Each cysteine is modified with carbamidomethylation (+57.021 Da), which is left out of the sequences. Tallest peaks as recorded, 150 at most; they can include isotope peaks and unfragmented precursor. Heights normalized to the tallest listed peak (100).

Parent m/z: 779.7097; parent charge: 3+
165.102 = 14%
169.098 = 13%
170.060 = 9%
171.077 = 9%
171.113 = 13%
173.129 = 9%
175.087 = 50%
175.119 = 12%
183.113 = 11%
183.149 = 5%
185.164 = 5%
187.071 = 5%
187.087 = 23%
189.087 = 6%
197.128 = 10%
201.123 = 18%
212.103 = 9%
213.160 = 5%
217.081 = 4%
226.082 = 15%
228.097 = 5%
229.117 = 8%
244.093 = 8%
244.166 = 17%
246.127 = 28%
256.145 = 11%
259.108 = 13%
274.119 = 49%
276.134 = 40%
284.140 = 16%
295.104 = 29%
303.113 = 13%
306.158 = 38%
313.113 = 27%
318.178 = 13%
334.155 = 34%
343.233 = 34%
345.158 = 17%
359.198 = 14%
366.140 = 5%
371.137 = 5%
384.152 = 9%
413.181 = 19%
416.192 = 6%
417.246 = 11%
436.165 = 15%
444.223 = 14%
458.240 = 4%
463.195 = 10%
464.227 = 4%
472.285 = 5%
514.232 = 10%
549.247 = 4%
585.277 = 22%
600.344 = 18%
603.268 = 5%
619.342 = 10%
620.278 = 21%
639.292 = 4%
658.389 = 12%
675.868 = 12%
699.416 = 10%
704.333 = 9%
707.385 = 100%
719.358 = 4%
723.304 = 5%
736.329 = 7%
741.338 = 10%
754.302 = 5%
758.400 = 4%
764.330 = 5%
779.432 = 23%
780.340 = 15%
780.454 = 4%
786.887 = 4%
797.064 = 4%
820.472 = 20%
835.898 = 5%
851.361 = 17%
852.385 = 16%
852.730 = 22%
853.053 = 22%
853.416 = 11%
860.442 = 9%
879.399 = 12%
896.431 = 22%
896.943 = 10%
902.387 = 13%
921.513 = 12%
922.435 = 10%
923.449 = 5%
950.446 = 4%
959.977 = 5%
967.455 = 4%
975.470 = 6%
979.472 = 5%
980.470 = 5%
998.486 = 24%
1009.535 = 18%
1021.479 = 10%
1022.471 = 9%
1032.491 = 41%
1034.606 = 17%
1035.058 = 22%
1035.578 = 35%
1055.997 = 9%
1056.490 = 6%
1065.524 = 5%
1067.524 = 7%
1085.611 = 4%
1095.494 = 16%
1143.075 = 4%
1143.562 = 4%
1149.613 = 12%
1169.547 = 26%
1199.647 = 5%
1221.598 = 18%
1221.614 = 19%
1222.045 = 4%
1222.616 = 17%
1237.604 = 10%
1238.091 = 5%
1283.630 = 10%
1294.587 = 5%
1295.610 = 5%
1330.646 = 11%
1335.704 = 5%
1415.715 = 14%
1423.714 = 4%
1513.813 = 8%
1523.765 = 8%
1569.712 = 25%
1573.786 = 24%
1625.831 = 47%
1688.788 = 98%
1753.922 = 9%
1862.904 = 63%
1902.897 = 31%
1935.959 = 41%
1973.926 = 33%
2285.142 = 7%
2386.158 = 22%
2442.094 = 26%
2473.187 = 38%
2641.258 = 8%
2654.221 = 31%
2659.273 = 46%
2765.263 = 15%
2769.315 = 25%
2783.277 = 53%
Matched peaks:
244.166  y2 +PK
707.385  y6
820.472  y7 +L
921.513  y8 +T
1034.606  y9 +L
1149.613  y10 +D
1335.704  y11 +W
1523.765  y13 +TS
1935.959  y16 +PWE
244.093  b2 +EN
959.977  y16-17^2
226.082  b2-18
313.113  b3-18
384.152  b4-18
Interpretation: ENSAPWETSWDLTLPQTHPK [0.90]
Modifications: none
Calculated monoisotopic mass: 2336.1073 Da
Mass error: -0.0 ppm
Explained intensity: 12%
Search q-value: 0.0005
Protein's organism: Nematostella vectensis
Order not shown by the fragments: E1-N2, S3-A4, P5-E7, T8-S9, P15-H18, P19-K20

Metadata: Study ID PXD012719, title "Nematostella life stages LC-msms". Material from Nematostella vectensis was analysed. The peptides come from proteins digested with trypsin. Run on Q Exactive. Multiply charged fragments may be listed at their singly charged m/z, since the data were charge-deconvoluted.